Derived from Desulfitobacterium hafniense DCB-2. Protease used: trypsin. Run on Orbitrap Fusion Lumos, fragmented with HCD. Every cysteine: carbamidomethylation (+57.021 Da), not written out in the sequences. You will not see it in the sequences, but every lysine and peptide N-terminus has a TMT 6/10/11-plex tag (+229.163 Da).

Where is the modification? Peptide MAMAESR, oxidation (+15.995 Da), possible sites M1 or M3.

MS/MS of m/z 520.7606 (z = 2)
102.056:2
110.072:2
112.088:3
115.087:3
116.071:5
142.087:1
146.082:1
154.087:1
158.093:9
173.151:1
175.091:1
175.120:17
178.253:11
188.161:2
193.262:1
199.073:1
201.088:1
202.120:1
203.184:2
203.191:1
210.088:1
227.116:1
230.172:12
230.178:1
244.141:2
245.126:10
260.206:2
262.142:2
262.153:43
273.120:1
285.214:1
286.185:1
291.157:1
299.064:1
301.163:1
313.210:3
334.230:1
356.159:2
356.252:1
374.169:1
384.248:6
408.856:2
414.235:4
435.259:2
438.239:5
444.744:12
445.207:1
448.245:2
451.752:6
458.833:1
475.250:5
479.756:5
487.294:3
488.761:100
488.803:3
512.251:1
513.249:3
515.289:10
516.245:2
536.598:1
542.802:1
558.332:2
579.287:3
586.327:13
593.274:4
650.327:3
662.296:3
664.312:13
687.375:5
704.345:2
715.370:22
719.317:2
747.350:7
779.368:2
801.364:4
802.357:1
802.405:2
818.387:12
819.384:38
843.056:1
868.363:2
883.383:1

Evidence: b2 at 448.245, y5 at 593.274 and y6 at 664.312. Fits M1. Does not fit M3. The site is M1, and the peptide is written M[Oxidation]AMAESR.

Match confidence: firm
Marked peaks: 175.120 y1 | 262.153 y2 | 593.274 y5 | 664.312 y6 | 448.245 b2 | 579.287 b3 | 650.327 b4 | 779.368 b5 | 158.093 y1-17 | 244.141 y2-18 | 245.126 y2-17 | 374.169 y3-17 | 445.207 y4-17 | 384.248 b2-64 | 515.289 b3-64 | 586.327 b4-64 | 715.370 b5-64 | 802.405 b6-64 | 488.761 prec-64^2 | 512.251 prec-17^2 | 102.056 imm(E) | 112.088 imm(R-17) | 230.172 cleaved tag